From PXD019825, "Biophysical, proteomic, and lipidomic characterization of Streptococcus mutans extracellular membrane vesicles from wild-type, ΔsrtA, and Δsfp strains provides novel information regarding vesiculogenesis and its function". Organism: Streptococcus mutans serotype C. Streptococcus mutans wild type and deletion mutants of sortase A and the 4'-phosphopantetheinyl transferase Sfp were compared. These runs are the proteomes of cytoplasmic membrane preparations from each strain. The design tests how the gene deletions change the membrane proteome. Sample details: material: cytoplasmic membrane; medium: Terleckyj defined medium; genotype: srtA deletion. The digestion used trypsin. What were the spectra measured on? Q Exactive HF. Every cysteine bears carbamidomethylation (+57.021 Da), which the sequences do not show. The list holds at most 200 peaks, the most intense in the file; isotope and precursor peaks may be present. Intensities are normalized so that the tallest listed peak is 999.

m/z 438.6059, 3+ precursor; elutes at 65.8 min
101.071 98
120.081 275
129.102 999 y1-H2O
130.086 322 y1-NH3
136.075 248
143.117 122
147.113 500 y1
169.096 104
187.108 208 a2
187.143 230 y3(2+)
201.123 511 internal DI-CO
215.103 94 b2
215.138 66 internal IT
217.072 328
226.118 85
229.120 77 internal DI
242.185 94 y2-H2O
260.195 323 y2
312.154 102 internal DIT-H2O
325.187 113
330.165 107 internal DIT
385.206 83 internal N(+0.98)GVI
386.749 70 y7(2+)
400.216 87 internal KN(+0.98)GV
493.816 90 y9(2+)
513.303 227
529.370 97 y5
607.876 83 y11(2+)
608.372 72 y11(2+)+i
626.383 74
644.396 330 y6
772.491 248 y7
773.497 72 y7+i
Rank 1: VDITLKN(+0.98)GVIIK
Posterior probability: 0.99
Mods: deamidation on N7; Error: -0.6 ppm; Neutral mass: 1312.796 Da; Order not shown by the fragments: T4-L5, G8-V9